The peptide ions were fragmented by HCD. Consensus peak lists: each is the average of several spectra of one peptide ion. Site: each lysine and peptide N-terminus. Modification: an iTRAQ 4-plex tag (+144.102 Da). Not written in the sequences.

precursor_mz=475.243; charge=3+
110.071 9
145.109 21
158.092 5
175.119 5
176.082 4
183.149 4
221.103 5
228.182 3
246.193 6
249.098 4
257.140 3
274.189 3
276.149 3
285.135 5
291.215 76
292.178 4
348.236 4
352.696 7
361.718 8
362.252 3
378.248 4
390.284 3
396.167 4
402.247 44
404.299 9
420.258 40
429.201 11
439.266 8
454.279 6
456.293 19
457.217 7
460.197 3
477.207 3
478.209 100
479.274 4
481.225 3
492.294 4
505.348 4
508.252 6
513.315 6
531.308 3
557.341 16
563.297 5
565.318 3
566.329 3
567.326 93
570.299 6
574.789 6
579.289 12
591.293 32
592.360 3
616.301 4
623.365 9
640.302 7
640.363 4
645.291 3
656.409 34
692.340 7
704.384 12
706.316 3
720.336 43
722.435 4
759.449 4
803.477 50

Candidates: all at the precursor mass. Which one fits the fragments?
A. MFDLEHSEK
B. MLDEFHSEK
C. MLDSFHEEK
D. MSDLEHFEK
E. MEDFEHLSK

Answer: D

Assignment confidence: near certain, 99%
Peak identities: 478.209 b3; 567.326 y3; 291.215 y1; 402.247 y2-H2O; 720.336 b5; 420.258 y2; 591.293 b4; 145.109 cleaved tag; 704.384 y4; 429.201 b6^2; 110.071 imm(H); 692.340 a5; 352.696 y4^2; 574.789 y8^2; 563.297 a4; 285.135 internal HF; 460.197 b3-H2O; 257.140 internal HF-CO; 274.189 y1-NH3; 276.149 b1